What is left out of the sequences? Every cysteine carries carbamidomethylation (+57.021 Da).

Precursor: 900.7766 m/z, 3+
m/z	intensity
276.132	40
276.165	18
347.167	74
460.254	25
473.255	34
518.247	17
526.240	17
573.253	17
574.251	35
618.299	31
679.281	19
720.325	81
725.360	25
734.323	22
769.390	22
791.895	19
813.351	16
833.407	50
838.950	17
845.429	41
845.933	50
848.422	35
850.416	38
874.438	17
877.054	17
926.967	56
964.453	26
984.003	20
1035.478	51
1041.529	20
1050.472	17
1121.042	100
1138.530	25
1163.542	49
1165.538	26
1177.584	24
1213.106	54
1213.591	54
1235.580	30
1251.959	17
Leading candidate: FQALCN(deam)LYGAITIAQAMIFCHTR (0.40); or FQALCNLYGAITIAQ(deam)AMIFCHTR (0.15); or FQALCNLYGAITIAQAMIFCHTR isolated at M+1 (0.10); or another sequence or form (0.35)
Observed mass: 2699.308 Da
Matched peaks (first sequence):
276.132 b2
276.165 y2
347.167 b3
460.254 b4
518.247 y8++
573.253 y4
720.325 y5
833.407 y6
845.429 y15++
845.933 y15++ isotope
926.967 y16++
964.453 y7
1035.478 y8
1050.472 b9-H2O
1121.042 y19++
1163.542 y9
1177.584 y20++
1213.106 y21++
1235.580 b11-NH3

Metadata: The analysed material came from Homo sapiens. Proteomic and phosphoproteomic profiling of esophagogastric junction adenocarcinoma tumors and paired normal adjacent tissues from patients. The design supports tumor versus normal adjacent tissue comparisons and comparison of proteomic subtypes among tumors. The sample: material: esophagogastric junction tissue. Proteolysis was carried out with trypsin. Instrument | autoflex.